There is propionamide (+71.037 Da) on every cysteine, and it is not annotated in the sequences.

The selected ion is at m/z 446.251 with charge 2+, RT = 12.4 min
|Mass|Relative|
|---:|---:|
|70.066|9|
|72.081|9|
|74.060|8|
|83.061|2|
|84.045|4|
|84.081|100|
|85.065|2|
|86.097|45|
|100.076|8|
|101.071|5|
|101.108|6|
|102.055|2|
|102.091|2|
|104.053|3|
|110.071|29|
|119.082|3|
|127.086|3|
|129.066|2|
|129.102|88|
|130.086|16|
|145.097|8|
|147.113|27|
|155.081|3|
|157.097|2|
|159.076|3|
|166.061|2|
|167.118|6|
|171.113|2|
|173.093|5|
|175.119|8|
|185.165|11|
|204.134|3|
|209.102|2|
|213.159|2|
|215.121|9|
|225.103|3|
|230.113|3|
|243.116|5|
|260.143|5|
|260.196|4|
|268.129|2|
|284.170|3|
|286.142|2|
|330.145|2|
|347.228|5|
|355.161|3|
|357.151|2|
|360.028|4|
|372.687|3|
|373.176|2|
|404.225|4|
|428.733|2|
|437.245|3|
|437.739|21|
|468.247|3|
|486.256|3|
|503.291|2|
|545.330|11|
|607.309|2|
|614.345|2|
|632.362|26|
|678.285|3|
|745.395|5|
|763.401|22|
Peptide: KMSPTSLK
How sure: 99%
Modified residues: none
Bonds covered: 6 of 7
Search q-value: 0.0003
Organism: Bos taurus
Observed mass: 890.487 Da
Stretches of unproven order: P4-T5
Peaks accounted for:
y1: 147.113
y2: 260.196
y3: 347.228
y5: 545.330
y6: 632.362
y7: 763.401
b2: 260.143
b7: 745.395
y1-H2O: 129.102
y1-NH3: 130.086
y6-H2O: 614.345
b2-NH3: 243.116
b3-NH3: 330.145
a1: 101.108
precursor-H2O²⁺: 437.245
precursor-NH3²⁺: 437.739
internal SPT-H2O: 268.129
internal SPT: 286.142
imm. P: 70.066
imm. T: 74.060
imm. K-NH3: 84.081
imm. L/I: 86.097
imm. M: 104.053

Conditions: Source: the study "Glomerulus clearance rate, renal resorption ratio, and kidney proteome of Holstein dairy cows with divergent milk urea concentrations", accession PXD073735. The analysed material came from Bos taurus. Sample conditions: strain: German Holstein; material: kidney cortex and medulla; medium: total mixed ration, 15% crude protein. The digest was prepared with trypsin. Instrument: Q Exactive HF.